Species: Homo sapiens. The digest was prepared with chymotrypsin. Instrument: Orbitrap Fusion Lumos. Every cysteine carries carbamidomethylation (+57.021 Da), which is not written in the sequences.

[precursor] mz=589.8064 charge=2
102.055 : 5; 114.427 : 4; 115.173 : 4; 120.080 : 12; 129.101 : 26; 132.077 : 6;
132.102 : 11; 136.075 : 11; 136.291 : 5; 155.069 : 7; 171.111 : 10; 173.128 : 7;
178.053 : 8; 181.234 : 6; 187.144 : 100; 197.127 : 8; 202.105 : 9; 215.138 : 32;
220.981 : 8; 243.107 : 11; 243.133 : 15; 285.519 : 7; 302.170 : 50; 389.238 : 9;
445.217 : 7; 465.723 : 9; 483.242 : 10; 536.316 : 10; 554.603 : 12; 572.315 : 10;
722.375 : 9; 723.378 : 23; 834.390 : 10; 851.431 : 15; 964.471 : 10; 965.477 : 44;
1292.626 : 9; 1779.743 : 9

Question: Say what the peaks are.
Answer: 132.102 [y1]; 389.238 [y3]; 722.375 [y6]; 964.471 [y8]; 215.138 [b2]; 243.133 [y2-H2O]; 197.127 [b2-H2O]; 187.144 [a2]; 102.055 [Imm-E]; 120.080 [Imm-F]

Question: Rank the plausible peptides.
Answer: TLNQGEFKEL, very high

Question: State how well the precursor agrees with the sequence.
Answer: The calculated m/z is 589.8062, so the error is +0.3 ppm.